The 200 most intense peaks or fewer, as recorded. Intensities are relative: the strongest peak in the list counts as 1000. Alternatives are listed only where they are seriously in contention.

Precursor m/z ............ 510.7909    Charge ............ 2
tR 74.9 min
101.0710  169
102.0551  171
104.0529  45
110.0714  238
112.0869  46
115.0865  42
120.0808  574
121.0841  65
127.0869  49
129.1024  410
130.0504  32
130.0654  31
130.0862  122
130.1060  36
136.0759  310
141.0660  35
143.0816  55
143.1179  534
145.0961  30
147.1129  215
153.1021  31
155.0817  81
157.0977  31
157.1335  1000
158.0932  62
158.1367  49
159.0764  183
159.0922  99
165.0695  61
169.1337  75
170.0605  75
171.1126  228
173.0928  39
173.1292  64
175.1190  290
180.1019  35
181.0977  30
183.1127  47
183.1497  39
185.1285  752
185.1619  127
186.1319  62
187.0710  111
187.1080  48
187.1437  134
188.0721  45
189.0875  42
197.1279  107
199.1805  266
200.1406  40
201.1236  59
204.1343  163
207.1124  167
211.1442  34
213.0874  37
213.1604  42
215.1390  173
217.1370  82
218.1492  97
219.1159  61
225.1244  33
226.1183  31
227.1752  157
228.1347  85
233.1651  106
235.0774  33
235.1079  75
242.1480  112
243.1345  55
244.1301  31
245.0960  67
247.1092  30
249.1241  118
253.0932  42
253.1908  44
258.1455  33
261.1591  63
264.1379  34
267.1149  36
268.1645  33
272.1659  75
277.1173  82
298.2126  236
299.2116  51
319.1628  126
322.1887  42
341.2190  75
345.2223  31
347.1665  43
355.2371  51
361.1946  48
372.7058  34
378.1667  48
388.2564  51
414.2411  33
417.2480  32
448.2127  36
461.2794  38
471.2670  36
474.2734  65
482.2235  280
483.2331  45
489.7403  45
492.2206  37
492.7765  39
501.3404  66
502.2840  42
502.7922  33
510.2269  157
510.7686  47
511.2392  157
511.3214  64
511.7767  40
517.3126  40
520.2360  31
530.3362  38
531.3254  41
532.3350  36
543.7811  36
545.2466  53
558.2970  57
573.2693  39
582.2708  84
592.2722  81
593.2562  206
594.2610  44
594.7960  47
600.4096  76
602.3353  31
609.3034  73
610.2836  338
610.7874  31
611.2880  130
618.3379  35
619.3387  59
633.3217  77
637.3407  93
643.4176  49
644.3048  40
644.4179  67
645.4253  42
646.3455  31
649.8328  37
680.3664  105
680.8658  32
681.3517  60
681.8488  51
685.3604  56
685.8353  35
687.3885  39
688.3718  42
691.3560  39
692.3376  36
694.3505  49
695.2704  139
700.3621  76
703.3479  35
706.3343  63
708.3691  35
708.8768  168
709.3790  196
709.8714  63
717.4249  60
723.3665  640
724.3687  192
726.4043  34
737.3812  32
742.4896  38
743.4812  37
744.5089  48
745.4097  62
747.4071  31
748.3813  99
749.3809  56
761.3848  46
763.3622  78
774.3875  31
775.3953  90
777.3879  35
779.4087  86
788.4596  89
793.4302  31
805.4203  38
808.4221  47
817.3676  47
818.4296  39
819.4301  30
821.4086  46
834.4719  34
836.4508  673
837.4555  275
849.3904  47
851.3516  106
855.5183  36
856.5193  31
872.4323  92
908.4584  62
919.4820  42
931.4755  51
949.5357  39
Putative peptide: ALLLQYDGK [almost certain, 99%]
Theoretical neutral mass: 1019.5651 Da; Precursor mass error: +2.1 ppm; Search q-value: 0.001; Measured neutral mass: 1019.567 Da; Stretches of unproven order: none
Marked peaks:
y1	147.1129
y2	204.1343
y3	319.1628
y4	482.2235
y5	610.2836
y6	723.3665
y7	836.4508
y8	949.5357
b2	185.1285
b3	298.2126
y1-H2O	129.1024
y1-NH3	130.0862
y2-NH3	187.1080
y5-H2O	592.2722
y5-NH3	593.2562
y6-NH3	706.3343
a2	157.1335
internal LLQ	355.2371
Q immonium	101.0710
Y immonium	136.0759
a2 isotope	158.1367
b2 isotope	186.1319
y5-NH3 isotope	594.2610
y5 isotope	611.2880
y6 isotope	724.3687
y7 isotope	837.4555

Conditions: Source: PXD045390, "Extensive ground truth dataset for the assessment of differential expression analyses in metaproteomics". Enzyme: trypsin. Instrument: Orbitrap Exploris 480 (fragmentation by HCD).